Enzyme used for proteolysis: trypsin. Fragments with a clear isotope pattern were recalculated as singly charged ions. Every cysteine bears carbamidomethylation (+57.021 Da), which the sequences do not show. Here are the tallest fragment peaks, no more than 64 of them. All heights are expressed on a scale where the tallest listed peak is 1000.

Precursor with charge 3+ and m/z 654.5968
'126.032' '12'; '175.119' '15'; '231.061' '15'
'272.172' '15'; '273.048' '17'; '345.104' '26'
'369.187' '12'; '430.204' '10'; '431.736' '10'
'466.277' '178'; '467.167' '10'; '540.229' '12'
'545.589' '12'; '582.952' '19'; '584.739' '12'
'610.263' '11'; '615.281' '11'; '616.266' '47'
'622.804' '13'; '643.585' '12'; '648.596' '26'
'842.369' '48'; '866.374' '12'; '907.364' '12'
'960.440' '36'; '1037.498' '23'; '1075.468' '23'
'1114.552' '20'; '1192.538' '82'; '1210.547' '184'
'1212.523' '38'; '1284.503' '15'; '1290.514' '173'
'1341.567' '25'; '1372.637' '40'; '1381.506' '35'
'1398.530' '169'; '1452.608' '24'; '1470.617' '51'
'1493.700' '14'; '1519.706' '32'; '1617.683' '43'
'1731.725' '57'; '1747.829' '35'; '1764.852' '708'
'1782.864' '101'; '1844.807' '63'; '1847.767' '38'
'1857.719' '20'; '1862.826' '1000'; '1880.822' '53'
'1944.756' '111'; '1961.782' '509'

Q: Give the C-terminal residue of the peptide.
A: Arginine [R].

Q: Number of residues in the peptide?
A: Residue count: 16.

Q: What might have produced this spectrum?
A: {"DDNFEEHDGRNS(ph)PPPR": "very high, 99%"}

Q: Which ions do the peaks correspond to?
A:
175.12 y1+
231.06 b2+
272.17 y2+
345.10 b3+
431.74 y8-H3PO4++
466.28 y4+
648.60 p-H2O+++
960.44 y8+
1075.47 y9+
1114.55 y10-H3PO4+
1212.52 y10+
1341.57 y11+
1372.64 y12-H3PO4+
1398.53 b12-H3PO4+
1452.61 y12-H2O+
1470.62 y12+
1519.71 y13-H3PO4+
1617.68 y13+
1731.73 y14+
1961.78 p+